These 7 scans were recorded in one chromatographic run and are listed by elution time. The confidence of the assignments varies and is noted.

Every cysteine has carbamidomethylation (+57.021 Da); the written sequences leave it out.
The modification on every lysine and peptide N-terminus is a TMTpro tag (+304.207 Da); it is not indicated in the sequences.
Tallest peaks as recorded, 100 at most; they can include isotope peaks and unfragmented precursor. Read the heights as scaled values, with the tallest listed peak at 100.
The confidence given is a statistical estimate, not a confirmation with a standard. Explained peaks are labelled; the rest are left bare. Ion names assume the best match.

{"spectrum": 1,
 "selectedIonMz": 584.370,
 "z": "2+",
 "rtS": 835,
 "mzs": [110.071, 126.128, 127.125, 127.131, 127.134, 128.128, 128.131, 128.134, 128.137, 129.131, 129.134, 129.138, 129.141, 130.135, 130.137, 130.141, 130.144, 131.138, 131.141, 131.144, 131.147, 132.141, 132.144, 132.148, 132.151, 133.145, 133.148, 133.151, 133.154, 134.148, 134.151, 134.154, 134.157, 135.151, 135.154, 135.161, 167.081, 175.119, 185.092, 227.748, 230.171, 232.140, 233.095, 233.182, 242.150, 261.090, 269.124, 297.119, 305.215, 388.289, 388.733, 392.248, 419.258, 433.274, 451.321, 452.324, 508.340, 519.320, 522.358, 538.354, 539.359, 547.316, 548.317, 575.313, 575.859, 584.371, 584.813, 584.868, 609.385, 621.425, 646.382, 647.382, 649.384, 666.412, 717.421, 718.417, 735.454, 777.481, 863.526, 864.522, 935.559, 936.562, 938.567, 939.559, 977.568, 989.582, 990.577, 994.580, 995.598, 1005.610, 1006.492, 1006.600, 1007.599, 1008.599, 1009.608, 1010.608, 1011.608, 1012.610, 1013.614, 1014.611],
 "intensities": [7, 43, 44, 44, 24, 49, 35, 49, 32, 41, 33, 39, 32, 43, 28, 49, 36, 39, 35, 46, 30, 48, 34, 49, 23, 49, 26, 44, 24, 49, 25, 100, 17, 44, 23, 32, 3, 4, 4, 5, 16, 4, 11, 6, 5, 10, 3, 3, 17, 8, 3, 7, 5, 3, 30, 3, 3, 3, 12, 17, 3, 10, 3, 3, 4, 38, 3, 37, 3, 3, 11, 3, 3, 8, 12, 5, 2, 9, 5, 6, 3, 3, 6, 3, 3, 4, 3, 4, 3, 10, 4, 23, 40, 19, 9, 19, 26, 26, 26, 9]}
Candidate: unidentified
Measured neutral mass: 1166.725 Da

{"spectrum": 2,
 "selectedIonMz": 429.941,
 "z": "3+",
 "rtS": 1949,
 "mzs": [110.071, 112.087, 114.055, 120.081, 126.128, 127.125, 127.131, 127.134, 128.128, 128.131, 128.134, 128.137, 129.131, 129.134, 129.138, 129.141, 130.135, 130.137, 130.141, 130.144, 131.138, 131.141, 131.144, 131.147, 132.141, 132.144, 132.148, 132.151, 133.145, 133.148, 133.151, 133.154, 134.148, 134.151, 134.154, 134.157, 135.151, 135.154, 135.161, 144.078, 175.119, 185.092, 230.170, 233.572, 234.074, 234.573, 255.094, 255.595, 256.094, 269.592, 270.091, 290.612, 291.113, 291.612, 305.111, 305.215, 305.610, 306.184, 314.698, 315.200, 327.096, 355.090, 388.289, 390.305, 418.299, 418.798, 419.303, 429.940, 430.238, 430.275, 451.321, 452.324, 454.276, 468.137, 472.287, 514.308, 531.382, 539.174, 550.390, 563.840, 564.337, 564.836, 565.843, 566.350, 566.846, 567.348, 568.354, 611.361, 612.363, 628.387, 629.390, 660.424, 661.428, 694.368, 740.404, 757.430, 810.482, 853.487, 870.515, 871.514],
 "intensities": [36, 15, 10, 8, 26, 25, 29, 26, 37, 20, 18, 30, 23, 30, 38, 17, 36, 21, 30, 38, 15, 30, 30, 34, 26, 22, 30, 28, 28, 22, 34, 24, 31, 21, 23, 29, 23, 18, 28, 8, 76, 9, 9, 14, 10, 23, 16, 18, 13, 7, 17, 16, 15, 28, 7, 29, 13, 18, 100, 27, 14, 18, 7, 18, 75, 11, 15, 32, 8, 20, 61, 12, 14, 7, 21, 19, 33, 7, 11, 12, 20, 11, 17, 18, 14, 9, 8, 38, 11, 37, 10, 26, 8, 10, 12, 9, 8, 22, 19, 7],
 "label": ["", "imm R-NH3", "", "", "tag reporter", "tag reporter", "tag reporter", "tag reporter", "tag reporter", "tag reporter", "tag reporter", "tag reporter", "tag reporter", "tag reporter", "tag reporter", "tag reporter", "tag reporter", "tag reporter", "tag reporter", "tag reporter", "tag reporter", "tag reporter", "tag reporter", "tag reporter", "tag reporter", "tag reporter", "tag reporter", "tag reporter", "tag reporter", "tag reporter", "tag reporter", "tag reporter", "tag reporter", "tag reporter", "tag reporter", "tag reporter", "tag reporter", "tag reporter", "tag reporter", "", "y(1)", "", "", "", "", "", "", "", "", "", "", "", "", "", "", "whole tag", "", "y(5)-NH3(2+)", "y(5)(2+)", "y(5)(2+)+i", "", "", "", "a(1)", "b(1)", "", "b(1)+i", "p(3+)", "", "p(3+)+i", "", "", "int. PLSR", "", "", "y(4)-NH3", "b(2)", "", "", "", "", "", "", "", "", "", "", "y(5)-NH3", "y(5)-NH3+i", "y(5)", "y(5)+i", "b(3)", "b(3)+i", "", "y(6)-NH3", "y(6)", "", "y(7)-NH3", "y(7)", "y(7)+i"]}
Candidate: LLEPLSRR
Reliability: long shot
Measured neutral mass: 1286.801 Da

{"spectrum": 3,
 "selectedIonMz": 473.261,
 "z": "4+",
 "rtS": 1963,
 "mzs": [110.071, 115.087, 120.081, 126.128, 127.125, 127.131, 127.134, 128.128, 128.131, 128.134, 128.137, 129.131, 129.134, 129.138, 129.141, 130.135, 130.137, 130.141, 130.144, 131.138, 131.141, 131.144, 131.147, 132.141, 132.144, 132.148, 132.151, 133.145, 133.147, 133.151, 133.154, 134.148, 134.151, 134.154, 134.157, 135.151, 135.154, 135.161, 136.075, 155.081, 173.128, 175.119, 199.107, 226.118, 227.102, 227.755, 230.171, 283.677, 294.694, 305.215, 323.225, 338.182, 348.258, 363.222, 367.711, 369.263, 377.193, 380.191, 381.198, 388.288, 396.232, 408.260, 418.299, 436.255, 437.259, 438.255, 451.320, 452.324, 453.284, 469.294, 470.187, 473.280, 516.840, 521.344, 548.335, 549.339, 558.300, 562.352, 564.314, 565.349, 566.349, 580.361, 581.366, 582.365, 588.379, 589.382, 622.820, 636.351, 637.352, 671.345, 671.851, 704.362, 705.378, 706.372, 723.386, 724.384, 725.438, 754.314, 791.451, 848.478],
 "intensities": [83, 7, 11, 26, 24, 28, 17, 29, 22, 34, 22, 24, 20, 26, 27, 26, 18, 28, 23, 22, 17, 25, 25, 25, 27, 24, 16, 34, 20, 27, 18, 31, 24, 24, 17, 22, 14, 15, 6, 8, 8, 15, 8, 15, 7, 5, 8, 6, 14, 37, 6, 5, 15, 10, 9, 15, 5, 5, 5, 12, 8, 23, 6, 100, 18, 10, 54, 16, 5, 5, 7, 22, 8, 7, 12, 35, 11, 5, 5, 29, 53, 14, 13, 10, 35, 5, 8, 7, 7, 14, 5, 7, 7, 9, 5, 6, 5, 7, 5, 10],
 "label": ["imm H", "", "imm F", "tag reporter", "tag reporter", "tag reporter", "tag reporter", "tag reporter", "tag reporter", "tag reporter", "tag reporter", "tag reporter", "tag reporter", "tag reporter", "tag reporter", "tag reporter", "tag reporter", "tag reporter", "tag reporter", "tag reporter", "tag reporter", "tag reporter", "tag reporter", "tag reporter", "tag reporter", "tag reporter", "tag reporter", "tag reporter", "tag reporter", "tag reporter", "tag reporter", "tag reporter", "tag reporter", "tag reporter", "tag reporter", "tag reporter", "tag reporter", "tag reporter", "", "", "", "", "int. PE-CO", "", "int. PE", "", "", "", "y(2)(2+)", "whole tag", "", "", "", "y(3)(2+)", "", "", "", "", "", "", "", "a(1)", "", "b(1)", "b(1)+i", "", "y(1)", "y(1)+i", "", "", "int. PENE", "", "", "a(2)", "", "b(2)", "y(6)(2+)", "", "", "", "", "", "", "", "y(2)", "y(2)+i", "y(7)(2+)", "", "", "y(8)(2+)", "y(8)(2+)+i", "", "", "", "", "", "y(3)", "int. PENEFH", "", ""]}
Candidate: MIPENEFHHK
Reliability: very likely
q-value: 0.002 | Measured neutral mass: 1889.015 Da

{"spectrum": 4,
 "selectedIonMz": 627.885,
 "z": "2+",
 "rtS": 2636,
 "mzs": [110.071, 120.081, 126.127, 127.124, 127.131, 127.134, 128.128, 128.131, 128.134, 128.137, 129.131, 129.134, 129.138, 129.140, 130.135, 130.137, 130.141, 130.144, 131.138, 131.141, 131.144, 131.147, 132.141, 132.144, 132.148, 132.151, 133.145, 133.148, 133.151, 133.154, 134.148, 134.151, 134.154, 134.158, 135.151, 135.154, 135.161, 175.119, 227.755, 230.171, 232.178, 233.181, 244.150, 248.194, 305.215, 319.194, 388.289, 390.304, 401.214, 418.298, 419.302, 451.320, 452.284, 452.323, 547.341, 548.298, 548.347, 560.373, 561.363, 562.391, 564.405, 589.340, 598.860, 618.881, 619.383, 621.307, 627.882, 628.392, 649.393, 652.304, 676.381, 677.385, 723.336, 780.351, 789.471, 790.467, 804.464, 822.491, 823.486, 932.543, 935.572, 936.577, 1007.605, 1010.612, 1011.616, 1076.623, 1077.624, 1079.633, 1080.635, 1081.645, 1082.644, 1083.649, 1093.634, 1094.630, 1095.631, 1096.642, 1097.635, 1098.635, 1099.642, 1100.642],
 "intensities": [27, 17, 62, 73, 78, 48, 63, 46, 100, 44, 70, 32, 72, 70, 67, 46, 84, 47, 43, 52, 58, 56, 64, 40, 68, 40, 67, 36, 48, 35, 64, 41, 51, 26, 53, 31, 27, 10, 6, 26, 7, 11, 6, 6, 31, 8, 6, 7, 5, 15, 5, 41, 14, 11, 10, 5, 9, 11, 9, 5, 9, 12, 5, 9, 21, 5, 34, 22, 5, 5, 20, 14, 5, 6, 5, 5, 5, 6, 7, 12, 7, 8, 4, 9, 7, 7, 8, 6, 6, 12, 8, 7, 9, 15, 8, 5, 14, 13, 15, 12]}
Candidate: unidentified
Measured neutral mass: 1253.755 Da

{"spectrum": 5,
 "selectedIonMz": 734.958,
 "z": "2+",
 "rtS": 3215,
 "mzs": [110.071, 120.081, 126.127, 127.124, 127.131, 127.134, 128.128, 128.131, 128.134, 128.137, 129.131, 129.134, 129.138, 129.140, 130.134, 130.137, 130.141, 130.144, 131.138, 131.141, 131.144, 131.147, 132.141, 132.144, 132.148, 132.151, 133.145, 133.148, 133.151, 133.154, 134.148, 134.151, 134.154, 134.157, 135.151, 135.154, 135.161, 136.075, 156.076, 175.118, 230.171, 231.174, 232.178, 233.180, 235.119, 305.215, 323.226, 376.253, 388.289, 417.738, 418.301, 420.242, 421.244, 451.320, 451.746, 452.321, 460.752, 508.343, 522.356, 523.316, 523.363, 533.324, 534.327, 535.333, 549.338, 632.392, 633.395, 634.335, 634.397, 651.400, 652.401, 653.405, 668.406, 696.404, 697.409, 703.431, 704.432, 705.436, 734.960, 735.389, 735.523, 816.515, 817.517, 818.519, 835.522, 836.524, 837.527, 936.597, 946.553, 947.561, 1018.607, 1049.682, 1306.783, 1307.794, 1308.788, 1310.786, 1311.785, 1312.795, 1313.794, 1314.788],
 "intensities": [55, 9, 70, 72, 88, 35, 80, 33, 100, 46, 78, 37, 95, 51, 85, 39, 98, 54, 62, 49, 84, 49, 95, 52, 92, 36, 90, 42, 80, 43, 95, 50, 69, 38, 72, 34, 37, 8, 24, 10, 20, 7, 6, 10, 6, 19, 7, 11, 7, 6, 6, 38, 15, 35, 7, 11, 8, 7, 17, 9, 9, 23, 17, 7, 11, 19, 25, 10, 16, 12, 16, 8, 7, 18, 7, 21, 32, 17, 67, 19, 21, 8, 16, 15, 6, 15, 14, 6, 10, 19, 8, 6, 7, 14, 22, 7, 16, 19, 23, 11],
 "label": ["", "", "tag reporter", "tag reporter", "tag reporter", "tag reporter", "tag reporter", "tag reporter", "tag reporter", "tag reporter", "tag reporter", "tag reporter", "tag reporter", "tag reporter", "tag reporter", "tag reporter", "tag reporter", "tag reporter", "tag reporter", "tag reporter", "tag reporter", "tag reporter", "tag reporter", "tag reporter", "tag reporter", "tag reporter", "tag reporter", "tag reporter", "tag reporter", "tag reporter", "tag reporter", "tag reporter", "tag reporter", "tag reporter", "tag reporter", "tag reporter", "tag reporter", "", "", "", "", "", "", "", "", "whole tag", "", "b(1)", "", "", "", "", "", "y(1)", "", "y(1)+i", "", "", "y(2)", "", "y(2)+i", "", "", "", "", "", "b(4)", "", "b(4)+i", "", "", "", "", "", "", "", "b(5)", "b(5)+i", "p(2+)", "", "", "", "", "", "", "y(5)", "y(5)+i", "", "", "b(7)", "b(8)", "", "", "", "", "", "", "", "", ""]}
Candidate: AAVSASRAK
Reliability: toss-up
Measured neutral mass: 1467.901 Da
Apparently also in the isolation window: DLVAIEAK, 2+, precursor 733.96. Ions: 533.324 b(2), 632.392 b(3), 651.400 y(3), 703.431 b(4), 816.515 b(5), 835.522 y(5)

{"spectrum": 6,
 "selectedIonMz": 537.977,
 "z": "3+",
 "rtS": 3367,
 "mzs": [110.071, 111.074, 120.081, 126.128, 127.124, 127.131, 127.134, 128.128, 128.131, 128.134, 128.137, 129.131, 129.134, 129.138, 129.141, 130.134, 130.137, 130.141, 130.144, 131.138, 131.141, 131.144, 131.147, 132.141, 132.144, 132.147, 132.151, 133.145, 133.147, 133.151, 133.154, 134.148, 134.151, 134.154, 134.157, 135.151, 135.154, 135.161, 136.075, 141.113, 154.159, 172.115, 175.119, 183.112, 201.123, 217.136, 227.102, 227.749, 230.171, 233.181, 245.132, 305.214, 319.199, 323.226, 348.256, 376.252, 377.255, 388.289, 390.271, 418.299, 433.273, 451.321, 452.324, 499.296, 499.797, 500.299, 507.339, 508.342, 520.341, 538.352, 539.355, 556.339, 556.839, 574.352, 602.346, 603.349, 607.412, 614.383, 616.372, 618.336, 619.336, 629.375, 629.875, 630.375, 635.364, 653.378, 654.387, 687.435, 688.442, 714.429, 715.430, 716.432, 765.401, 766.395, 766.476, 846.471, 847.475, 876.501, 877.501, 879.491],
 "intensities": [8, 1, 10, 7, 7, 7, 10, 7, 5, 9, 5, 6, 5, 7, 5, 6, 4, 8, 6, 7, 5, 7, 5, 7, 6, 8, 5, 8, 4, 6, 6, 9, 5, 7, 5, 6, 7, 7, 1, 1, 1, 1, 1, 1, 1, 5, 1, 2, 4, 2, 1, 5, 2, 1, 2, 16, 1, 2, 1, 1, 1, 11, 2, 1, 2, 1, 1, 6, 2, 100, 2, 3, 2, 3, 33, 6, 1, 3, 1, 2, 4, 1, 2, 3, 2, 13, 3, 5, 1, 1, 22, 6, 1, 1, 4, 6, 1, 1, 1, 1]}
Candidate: unidentified
Measured neutral mass: 1610.909 Da

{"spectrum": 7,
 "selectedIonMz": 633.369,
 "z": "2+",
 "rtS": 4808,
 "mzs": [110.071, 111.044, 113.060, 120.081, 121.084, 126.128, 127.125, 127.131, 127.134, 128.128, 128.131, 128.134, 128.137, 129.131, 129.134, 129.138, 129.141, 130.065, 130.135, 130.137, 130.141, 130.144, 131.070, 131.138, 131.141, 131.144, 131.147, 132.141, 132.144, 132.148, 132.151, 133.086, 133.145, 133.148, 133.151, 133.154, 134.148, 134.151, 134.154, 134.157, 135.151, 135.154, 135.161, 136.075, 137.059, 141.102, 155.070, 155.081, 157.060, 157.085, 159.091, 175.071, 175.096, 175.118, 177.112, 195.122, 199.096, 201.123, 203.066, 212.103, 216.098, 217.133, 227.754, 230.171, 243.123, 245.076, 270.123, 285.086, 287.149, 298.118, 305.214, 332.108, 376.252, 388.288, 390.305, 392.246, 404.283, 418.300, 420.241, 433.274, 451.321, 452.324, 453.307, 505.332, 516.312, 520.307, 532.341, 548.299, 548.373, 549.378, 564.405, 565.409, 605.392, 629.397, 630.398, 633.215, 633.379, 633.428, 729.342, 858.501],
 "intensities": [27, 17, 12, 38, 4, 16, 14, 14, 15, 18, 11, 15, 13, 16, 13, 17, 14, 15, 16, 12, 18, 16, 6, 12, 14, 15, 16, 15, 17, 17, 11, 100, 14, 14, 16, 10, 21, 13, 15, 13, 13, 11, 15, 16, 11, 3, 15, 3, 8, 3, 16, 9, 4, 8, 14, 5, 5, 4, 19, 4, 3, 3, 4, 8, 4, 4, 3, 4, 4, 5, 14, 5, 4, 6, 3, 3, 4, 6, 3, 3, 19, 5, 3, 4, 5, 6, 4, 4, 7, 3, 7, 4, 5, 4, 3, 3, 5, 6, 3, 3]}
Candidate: unidentified
Measured neutral mass: 1264.723 Da

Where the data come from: The specimen is from Homo sapiens. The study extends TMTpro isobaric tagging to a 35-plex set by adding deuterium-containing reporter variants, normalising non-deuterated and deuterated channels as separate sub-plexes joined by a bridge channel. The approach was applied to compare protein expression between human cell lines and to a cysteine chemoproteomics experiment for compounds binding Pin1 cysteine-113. Cell lysis in 8 M urea/EPPS, reduction (TCEP), alkylation (iodoacetamide), chloroform-methanol precipitation, Lys-C/trypsin digestion, TMTpro/TMTproD labelling with bridge channel, pooling, Sep-Pak desalting; Orbitrap Exploris 480 / Eclipse LC-MS/MS. The protein sample was treated with trypsin for digestion. For these spectra the fragmentation method was HCD.